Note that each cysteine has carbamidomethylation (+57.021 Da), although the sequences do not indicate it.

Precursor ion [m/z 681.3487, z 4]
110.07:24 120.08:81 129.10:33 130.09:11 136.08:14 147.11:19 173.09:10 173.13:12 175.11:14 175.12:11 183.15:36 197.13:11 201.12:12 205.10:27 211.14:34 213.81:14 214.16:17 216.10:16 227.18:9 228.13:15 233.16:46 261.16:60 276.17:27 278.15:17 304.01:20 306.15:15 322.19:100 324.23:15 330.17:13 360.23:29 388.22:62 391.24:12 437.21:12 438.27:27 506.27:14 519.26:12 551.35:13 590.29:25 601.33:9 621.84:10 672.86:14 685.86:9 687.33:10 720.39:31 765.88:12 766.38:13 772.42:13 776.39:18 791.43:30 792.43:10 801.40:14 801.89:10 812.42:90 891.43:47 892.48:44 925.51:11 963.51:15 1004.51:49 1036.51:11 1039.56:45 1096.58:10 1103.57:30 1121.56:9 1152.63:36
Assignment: FGTPNKTQSLESQLNNATATIDIMK
Match probability: 99%
Calculated mass: 2721.3643 Da
Matched intensity: 27%
Bonds covered: 12 of 24
Neutral mass: 2721.366 Da
Stretches of unproven order: F1-G2, P4-N5, K6-L14, T20-I21
Fragment matches: Imm-F = 120.08, y1-H2O = 129.10, y1-NH3 = 130.09, y1 = 147.11, b2 = 205.10, y2 = 278.15, b3 = 306.15, internal SLE = 330.17, y3 = 391.24, y4 = 506.27, y5-H2O = 601.33, y6 = 720.39, b14^2+ = 766.38, y7 = 791.43, y8 = 892.48, y9 = 963.51, y20^2+ = 1103.57

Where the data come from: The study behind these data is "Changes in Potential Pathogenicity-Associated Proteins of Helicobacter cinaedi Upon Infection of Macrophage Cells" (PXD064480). Biological source: Helicobacter cinaedi CCUG 18818 = ATCC BAA-847. Experimental condition: strain: ATCC BAA-847. Enzymatic digestion was performed using trypsin. MS instrument: Q Exactive HF.